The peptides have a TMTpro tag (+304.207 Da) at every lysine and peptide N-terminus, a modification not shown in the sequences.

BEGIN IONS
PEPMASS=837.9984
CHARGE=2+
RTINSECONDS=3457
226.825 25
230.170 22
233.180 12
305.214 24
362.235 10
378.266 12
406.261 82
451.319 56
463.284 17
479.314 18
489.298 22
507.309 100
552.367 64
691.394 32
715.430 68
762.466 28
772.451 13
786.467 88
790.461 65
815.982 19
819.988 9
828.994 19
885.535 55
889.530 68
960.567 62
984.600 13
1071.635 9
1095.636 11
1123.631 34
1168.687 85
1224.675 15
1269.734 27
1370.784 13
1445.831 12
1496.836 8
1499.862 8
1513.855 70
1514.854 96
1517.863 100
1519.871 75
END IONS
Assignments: 305.214 (tag ion) | 378.266 (a1) | 406.261 (b1) | 451.319 (y1) | 479.314 (a2) | 489.298 (b2-H2O) | 507.309 (b2) | 552.367 (y2) | 691.394 (b4) | 715.430 (y3) | 762.466 (a5) | 772.451 (b5-H2O) | 786.467 (y4) | 790.461 (b5) | 828.994 (parent-H2O^2) | 885.535 (y5) | 889.530 (b6) | 960.567 (b7) | 984.600 (y6) | 1071.635 (y7) | 1095.636 (a8) | 1123.631 (b8) | 1168.687 (y8) | 1224.675 (b9) | 1269.734 (y9)
Likeliest peptide: TTPSVVAYTK
Confidence: 99%
Close rivals: none found
Chemical formula: C64[13C]14H129N13[15N]4O22 | Monoisotopic mass: 1673.9849 Da | Precursor mass error: -1.6 ppm | Intensity explained: 68% | Source protein: Chaperone protein DnaK (dnaK, Q6MNF8) | Position in protein: 35-44 | Species: Bdellovibrio bacteriovorus | Observed mass: 1673.982 Da

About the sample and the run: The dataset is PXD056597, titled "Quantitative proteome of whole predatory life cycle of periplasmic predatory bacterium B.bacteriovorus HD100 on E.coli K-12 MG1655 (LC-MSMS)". The sample was prepared from Bdellovibrio bacteriovorus HD100. Sample details: strain: HD100 and K-12 MG1655; material: cell pellet; genotype: wild type; medium: Ca/HEPES buffer. Proteins were cut into peptides with trypsin. MS instrument: Orbitrap Fusion Lumos.